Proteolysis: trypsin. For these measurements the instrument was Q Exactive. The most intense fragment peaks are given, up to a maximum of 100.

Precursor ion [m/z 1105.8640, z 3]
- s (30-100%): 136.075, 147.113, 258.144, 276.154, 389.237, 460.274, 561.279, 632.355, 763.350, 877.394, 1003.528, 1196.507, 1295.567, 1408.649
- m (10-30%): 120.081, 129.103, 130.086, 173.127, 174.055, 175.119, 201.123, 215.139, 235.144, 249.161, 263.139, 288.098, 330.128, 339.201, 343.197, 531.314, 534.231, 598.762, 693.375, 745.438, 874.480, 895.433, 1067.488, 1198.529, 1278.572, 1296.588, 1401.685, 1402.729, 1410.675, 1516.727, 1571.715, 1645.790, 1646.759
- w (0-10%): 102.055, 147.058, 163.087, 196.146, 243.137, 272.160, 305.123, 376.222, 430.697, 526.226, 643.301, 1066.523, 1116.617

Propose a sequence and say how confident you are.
{"QRFEAMNW(kyn)EVLYVEDGNNIEELTAAIEK": 0.90}

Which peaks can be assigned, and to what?
- 147.113: y1
- 276.154: y2
- 389.237: y3
- 460.274: y4
- 531.314: y5
- 632.355: y6
- 745.438: y7
- 874.480: y8
- 1003.528: y9
- 1116.617: y10
- 1516.727: y14
- 1645.790: y15
- 561.279: b4
- 763.350: b6
- 877.394: b7
- 1067.488: b8
- 534.231: b8++
- 1196.507: b9
- 598.762: b9++
- 1295.567: b10
- 1408.649: b11
- 1571.715: b12
- 129.103: y1-H2O
- 130.086: y1-NH3
- 258.144: y2-H2O
- 430.697: b7-NH3++
- 1278.572: b10-NH3
- 215.139: internal LT
- 235.144: internal YV-CO
- 263.139: internal YV
- 305.123: internal NW(kyn)
- 376.222: internal VLY
- 102.055: immonium E
- 120.081: immonium F
- 136.075: immonium Y